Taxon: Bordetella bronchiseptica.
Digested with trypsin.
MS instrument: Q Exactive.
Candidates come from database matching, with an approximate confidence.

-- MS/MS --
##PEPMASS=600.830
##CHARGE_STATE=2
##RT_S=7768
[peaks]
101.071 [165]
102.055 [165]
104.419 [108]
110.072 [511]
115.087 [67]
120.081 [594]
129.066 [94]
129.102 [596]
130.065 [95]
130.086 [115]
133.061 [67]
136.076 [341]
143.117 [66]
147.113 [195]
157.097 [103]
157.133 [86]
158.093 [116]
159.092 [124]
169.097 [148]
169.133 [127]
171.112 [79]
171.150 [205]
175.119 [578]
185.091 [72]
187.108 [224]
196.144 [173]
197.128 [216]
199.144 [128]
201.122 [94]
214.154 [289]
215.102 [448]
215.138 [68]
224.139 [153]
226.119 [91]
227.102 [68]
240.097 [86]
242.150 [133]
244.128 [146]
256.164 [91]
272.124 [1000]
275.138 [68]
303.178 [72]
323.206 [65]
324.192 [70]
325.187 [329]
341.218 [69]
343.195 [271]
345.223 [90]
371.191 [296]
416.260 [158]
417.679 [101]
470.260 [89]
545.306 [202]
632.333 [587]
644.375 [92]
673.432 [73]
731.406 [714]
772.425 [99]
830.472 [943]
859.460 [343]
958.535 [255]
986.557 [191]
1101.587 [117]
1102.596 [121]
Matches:
1. VDGVVVSELGAR (prob. 0.99)
Modifications: none
Calculated mass: 1199.6510 Da
Intensity explained: 58%
Backbone bonds with an ion: 10 of 11
Precursor neutral mass: 1199.645 Da
Annotation: internal-GA-28 = 101.071; immonium E = 102.055; internal-GA = 129.066; internal-GV-28 = 129.102; internal-LG-28 = 143.117; internal-GV = 157.097; y1-17 = 158.093; internal-LG = 171.112; internal-VV-28 = 171.150; y1 = 175.119; a2 = 187.108; internal-VV = 199.144; b2 = 215.102; a3 = 244.128; internal-GVV = 256.164; b3 = 272.124; y3 = 303.178; a4 = 343.195; b4 = 371.191; y4 = 416.260; b5 = 470.260; y5 = 545.306; y6 = 632.333; y7 = 731.406; y8 = 830.472; y10 = 986.557; y11 = 1101.587; y11 13C = 1102.596
Probable second peptide in the scan: QLVSGAVAELGR [z=2] - b2 = 242.150; b3 = 341.218; y3 = 345.223; y6 = 644.375; y8 = 772.425; y9 = 859.460; y10 = 958.535